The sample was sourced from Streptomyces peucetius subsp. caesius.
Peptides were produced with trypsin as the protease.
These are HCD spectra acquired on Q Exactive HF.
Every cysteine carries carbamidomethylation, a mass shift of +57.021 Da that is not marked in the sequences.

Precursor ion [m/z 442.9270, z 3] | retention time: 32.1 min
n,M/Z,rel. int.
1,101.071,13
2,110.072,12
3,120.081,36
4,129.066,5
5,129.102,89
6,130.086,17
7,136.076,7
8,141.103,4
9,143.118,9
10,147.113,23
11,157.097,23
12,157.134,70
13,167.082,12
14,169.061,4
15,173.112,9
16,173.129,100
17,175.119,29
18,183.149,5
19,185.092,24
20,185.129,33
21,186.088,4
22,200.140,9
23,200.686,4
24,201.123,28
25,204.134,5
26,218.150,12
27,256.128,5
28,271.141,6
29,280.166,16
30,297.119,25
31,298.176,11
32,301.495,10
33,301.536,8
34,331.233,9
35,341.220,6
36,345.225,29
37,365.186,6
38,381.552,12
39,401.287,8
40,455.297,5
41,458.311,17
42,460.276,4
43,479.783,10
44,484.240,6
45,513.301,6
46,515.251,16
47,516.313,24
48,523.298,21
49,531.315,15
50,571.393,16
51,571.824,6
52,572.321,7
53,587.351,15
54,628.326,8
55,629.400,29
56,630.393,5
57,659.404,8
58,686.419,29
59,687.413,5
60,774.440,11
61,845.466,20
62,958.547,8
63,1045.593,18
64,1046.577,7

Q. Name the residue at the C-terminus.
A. K (lysine).

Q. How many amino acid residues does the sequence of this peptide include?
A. Length: 13 residues.

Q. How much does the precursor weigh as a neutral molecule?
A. 1325.759 Da, calculated as (m/z − 1.00728) × 3.

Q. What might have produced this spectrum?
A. LAPSLADKAELAK (prob. 0.99)

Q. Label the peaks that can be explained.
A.
mz,ion
129.102,y1-H2O
130.086,y1-NH3
147.113,y1
157.134,a2
185.129,b2
200.140,y2-H2O
201.123,y2-NH3
218.150,y2
256.128,internal APS
280.166,internal PSL-H2O
298.176,internal PSL
331.233,y3
381.552,y11^3
460.276,y4
479.783,y9^2
484.240,internal PSLAD
513.301,y5-H2O
523.298,y10^2
531.315,y5
571.824,y11^2
572.321,y11^2+i
659.404,y6
774.440,y7
845.466,y8
958.547,y9
1045.593,y10